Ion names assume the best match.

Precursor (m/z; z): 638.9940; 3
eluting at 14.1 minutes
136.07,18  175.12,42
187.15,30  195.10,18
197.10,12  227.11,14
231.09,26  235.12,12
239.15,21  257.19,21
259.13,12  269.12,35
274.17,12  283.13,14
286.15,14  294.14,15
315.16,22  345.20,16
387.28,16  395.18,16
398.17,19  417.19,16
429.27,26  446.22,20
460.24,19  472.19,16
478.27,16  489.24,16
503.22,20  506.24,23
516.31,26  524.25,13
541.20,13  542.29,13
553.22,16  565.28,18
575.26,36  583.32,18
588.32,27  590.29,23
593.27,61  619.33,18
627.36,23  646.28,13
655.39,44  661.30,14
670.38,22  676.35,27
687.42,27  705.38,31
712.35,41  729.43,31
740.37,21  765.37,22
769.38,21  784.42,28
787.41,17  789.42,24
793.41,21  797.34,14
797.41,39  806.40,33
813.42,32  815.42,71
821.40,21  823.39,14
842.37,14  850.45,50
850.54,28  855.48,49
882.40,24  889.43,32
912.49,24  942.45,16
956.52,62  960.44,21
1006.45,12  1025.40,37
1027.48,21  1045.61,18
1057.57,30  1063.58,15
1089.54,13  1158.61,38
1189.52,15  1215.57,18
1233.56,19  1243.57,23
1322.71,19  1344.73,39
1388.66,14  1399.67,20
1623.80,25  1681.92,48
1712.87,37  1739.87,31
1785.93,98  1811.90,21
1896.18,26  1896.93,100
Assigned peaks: 387.28 -> y3, 516.31 -> y4, 588.32 -> y10 2+, 1322.71 -> y11, 705.38 -> y12 2+, 815.42 -> y14 2+, 1785.93 -> y15, 286.15 -> b2, 506.24 -> b4, 593.27 -> b5, 942.45 -> b8, 1243.57 -> b11, 1399.67 -> b12, 821.40 -> b14 2+, 655.39 -> y5-NH3, 784.42 -> y6-NH3, 855.48 -> y7-NH3, 956.52 -> y8-NH3, 478.27 -> y8-H2O 2+, 1057.57 -> y9-NH3, 1158.61 -> y10-NH3, 806.40 -> y14-H2O 2+, 269.12 -> b2-NH3, 575.26 -> b5-H2O, 823.39 -> b7-H2O, 1623.80 -> b14-H2O, 1215.57 -> a11, 136.07 -> imm Y
Best candidate: ERGYSFTTTAEREIVR (very strong)
Mods: none; Calculated monoisotopic mass: 1913.9595 Da; Mass error: +0.3 ppm; Matched intensity: 35%; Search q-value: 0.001; Measured neutral mass: 1913.960 Da; Stretches of unproven order: G3-Y4, T9-E11, V15-R16

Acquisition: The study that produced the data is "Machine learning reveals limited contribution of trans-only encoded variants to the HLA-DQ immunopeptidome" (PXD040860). Source organism: Homo sapiens. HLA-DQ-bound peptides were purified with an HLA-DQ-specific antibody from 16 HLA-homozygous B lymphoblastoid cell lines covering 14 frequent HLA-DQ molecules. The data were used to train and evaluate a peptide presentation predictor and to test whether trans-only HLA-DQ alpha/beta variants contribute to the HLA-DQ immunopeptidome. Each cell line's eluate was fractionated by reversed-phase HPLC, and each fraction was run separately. Sample conditions: run type: fraction series; strain: IHW09052; material: HLA-homozygous B lymphoblastoid cells; medium: RPMI with 15% fetal bovine serum and sodium pyruvate; extract: HLA-DQ-bound peptides (SPVL3 antibody affinity eluate); fraction: RP-HPLC fraction 20. The analysis was done without digesting the sample with a protease. MS used: TripleTOF 5600.